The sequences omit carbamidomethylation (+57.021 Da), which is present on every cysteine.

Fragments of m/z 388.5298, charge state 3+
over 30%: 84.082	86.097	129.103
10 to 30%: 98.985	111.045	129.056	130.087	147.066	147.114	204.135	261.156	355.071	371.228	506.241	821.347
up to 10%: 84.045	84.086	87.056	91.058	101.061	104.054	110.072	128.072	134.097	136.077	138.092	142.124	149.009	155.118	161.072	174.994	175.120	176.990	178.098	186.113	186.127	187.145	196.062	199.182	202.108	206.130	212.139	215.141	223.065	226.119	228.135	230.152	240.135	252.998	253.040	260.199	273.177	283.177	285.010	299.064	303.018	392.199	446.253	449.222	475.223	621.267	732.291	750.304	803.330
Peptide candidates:
- ITKAEDGGMGGK (prob. 0.99)
PTMs: none
Theoretical neutral mass: 1162.5652 Da
Cleavages seen: 10 of 11
Protein's organism: Candidatus Brocadia
Observed mass: 1162.568 Da
Annotation: 86.097 (Imm-L/I), 129.103 (y_1-H2O+), 84.082 (Imm-K-NH3), 147.114 (y_1+), 821.347 (y_9+), 130.087 (y_1-NH3+), 261.156 (y_3+), 506.241 (y_6+), 204.135 (y_2+), 621.267 (y_7+), 215.141 (b_2+), 392.199 (y_4+), 449.222 (y_5+), 475.223 (y_10++), 104.054 (Imm-M), 732.291 (y_8-H2O+), 187.145 (a_2+), 84.045 (Imm-E-H2O), 750.304 (y_8+), 803.330 (y_9-H2O+)

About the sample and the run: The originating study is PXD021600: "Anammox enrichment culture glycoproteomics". The study's record names Candidatus Kuenenia stuttgartensis and Candidatus Brocadia sapporoensis. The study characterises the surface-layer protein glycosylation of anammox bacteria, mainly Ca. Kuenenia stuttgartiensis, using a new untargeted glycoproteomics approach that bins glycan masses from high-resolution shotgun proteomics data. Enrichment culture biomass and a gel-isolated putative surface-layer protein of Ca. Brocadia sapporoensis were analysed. Experimental condition: material: enrichment culture biomass. Digestion was done with trypsin. Mass spectrometer: Q Exactive. Fragmentation method: HCD.